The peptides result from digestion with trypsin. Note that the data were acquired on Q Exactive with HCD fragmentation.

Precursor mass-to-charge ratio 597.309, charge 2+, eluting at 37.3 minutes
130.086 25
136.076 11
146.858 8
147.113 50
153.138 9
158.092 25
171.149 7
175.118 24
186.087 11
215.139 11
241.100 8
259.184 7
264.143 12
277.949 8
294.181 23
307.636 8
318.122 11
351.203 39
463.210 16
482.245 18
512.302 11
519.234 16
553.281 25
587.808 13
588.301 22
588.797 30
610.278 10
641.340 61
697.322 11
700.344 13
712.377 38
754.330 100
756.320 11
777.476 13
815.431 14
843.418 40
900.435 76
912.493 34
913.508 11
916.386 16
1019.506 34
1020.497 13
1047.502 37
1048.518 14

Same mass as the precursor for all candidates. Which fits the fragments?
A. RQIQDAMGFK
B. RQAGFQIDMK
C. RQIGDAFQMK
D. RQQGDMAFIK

A; RQIQDAMGFK. For the b and y ions, the match counts are 10 for A, 2 for B, 4 for C and 2 for D.

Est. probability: 0.99
Ion assignments:
| m/z | ion |
|---|---|
| 130.09 | y1-17 |
| 147.11 | y1 |
| 294.18 | y2 |
| 351.20 | y3 |
| 482.25 | y4 |
| 553.28 | y5 |
| 588.30 | precursor-18^2 |
| 588.80 | precursor-17^2 |
| 641.34 | b5 |
| 712.38 | b6 |
| 843.42 | b7 |
| 900.44 | b8 |
| 1019.51 | y9-18 |
| 1020.50 | y9-17 |
| 1047.50 | b9 |